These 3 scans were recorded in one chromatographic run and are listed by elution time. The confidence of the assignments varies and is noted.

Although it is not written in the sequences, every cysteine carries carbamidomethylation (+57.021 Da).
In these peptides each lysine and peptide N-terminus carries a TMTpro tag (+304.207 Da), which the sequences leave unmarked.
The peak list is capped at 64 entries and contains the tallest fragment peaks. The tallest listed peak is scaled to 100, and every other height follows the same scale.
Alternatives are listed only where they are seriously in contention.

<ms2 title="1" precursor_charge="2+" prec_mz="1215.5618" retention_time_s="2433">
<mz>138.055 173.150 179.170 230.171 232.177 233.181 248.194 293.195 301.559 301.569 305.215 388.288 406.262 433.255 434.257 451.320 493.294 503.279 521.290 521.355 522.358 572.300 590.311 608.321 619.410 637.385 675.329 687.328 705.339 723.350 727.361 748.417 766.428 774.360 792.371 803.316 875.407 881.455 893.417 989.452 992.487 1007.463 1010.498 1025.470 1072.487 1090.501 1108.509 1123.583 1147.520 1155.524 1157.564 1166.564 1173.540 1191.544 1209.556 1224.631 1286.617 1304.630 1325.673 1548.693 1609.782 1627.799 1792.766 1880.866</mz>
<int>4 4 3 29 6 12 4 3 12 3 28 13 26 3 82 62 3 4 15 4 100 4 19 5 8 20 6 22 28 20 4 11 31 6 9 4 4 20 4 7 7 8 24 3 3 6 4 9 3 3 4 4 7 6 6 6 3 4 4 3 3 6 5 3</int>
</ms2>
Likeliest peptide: ESSDS(ph)TNTTIEDEDAK (0.55) or ESSDST(ph)NTTIEDEDAK (0.25) or ESSDSTNT(ph)TIEDEDAK (0.10) or ESS(ph)DSTNTTIEDEDAK (0.10)
Organism: Mus musculus; Observed mass: 2429.109 Da
Peak labels (best match): {"y1": 451.320, "y2": 522.358, "y3": 637.385, "y4": 766.428, "y5": 881.455, "y6": 1010.498, "y7": 1123.583, "y8": 1224.631, "y9": 1325.673, "b1": 434.257, "b2": 521.290, "b3": 608.321, "b4": 723.350, "y4-H2O": 748.417, "y6-H2O": 992.487, "y12-H3PO4": 1609.782, "b2-H2O": 503.279, "b3-H2O": 590.311, "b4-H2O": 705.339, "b5-H3PO4": 792.371, "b6-H3PO4": 893.417, "b7-H3PO4": 1007.463, "b8-H3PO4": 1108.509, "b9-H3PO4": 1209.556, "a1": 406.262, "a2": 493.294, "precursor-H3PO4++": 1166.564, "tag ion": 305.215}

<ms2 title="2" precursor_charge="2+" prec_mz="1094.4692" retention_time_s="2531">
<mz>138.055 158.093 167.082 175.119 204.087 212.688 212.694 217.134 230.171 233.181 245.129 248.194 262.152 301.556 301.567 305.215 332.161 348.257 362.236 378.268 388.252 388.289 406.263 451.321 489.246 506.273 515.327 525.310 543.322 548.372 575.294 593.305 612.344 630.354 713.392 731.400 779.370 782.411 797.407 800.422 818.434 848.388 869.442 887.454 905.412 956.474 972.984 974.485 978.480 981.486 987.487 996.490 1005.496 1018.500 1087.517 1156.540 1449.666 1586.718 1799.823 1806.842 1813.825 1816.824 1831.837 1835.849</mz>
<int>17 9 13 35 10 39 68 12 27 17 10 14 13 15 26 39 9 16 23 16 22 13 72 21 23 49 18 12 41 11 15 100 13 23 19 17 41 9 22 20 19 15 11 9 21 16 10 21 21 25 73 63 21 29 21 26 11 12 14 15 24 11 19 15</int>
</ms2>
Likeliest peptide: THSTSSS(ph)IGS(ph)GESPFSR (0.60) or THSTSS(ph)SIGS(ph)GESPFSR (0.20) or THSTSSS(ph)IGSGES(ph)PFSR (0.10)
Organism: Mus musculus; Observed mass: 2186.924 Da
Peak labels (best match): {"y1": 175.119, "y2": 262.152, "y4": 506.273, "y5": 593.305, "y7": 779.370, "b1": 406.263, "b2": 543.322, "b3": 630.354, "b4": 731.400, "b5": 818.434, "y1-NH3": 158.093, "y4-NH3": 489.246, "y5-H2O": 575.294, "y8-H3PO4": 848.388, "y9-H3PO4": 905.412, "y10-H3PO4": 1018.500, "b2-H2O": 525.310, "b3-H2O": 612.344, "b4-H2O": 713.392, "b5-H2O": 800.422, "b6-H2O": 887.454, "b7-H3PO4": 974.485, "a1": 378.268, "a2": 515.327, "internal PF-CO": 217.134, "internal PF": 245.129, "internal SPF": 332.161, "tag ion": 305.215}

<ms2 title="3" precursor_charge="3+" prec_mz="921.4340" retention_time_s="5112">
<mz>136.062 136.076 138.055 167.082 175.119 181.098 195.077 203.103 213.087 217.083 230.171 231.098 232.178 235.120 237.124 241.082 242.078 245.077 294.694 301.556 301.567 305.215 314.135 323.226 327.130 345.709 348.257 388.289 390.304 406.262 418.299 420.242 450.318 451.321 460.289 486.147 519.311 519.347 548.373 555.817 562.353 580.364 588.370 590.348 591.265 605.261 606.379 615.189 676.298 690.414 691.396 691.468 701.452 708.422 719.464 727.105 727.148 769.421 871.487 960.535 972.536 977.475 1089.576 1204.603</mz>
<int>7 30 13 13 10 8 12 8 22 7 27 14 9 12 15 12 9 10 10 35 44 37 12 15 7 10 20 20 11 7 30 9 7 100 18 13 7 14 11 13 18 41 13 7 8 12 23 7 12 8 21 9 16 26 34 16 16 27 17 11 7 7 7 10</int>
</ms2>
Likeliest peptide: LTSIGS(ph)DEDEETETYQEK (0.98)
Explained intensity: 52%; Observed mass: 2761.280 Da
Peak labels: {"y1": 451.321, "y2": 580.364, "y3": 708.422, "y4": 871.487, "y5": 972.536, "b1": 418.299, "b2": 519.347, "b3": 606.379, "b4": 719.464, "y2-H2O": 562.353, "y3-H2O": 690.414, "y3-NH3": 691.396, "y3-H2O++": 345.709, "b3-H2O": 588.370, "b4-H2O": 701.452, "b7-H3PO4": 960.535, "b8-H3PO4": 1089.576, "b9-H3PO4": 1204.603, "a1": 390.304, "a4": 691.468, "internal ET-CO": 203.103, "internal ET-H2O": 213.087, "internal DE-CO": 217.083, "internal ET": 231.098, "internal DE": 245.077, "Imm-Y": 136.076, "tag ion": 305.215}

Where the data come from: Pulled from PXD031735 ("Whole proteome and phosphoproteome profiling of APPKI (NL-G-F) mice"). Organism: Mus musculus. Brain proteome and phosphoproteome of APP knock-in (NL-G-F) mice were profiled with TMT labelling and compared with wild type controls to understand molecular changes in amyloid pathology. Sample conditions: material: brain. Cleavage enzyme: trypsin. Acquired on Q Exactive HF with HCD.